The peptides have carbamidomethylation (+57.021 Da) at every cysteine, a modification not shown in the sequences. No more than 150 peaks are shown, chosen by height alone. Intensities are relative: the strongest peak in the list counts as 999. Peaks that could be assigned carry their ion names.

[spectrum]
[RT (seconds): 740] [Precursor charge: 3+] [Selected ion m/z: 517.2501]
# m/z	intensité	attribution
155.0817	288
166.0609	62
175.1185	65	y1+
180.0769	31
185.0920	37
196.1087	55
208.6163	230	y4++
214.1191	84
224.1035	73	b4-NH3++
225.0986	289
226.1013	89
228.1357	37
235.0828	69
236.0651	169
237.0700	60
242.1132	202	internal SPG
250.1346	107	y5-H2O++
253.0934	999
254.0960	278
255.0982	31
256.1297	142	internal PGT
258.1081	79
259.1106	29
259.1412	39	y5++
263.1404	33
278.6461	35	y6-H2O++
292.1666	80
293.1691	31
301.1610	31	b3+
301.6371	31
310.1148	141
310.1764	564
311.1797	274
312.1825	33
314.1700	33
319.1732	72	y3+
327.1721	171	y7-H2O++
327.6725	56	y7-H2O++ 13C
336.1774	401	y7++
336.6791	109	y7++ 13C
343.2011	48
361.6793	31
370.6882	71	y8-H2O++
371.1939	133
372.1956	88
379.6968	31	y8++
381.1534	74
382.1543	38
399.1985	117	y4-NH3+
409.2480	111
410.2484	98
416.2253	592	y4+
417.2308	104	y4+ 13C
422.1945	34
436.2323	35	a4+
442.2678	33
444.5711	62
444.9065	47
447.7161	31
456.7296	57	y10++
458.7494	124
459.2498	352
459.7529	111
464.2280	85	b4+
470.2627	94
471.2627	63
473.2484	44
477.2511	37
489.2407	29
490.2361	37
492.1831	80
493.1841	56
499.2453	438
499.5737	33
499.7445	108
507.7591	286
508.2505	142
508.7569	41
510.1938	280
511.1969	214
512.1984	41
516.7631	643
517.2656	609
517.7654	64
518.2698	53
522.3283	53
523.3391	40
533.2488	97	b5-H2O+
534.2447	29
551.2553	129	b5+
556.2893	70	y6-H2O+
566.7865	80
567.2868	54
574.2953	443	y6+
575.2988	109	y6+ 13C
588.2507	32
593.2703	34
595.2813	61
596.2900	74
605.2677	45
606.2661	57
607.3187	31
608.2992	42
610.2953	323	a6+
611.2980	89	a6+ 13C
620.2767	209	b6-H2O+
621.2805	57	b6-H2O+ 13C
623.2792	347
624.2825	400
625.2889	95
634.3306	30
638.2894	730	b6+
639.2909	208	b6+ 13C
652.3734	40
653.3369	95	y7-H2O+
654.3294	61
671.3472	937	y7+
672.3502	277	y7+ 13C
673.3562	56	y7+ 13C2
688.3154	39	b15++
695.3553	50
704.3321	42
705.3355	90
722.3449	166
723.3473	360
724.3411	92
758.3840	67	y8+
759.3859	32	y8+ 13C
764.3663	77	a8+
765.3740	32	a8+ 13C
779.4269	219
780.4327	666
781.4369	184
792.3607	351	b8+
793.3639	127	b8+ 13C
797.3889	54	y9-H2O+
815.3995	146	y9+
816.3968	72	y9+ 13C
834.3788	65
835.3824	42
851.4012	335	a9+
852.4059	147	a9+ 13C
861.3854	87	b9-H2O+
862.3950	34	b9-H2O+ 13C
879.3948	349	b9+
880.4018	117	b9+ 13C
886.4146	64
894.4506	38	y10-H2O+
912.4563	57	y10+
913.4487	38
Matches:
  RSGYSSPGSPGTPGSR, probability 0.99
Modifications: none
Elemental formula: C63H100N22O24
Precursor mass error: +0.3 ppm
Matched intensity: 42%
Bonds covered: 12 of 15
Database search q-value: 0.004
Source protein: Microtubule-associated protein tau (MAPT, P10636)
Position in protein: 511-526
Neutral mass: 1548.728 Da

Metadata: The sample is from Homo sapiens. Peptides were produced with trypsin as the protease. MS instrument: Orbitrap Exploris 480 | fragmentation: HCD.